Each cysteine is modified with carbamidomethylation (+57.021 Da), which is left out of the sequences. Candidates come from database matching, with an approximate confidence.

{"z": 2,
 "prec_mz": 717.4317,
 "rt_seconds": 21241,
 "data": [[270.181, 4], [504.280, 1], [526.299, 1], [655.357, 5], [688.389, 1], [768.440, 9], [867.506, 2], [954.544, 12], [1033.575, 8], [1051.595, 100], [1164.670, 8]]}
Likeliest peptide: LGVLPSVIFSFVR
How sure: confident, 99%
Formula: C70H112N16O16 | Calculated mass: 1432.8442 Da | Error: +3.2 ppm | Cleavages seen: 6 of 12 | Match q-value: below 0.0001 | Protein: Non-specific serine/threonine protein kinase (BN1205_015350, B9Q562) | Order taken from the database: L1-V3, F9-R13
Fragment matches: 270.18 [b3], 526.30 [y9^2+], 655.36 [y5], 768.44 [y6], 867.51 [y7], 954.54 [y8], 1033.58 [y9-18], 1051.60 [y9], 1164.67 [y10]

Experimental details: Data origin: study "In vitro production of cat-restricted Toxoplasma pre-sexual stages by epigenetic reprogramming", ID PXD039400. The study's record names Homo sapiens and Toxoplasma gondii RH. Sample details: strain: RH AP2XII-1 mAID / AP2XI-2 mAID; material: infected human foreskin fibroblast cells; genotype: AP2XII-1 and AP2XI-2 conditional double knockdown (auxin-inducible degron); treatment: indole-3-acetic acid (AP2 depletion); time: 48 h; medium: DMEM with 10% fetal bovine serum. Peptides were generated by digestion with trypsin. Instrument | Q Exactive HF.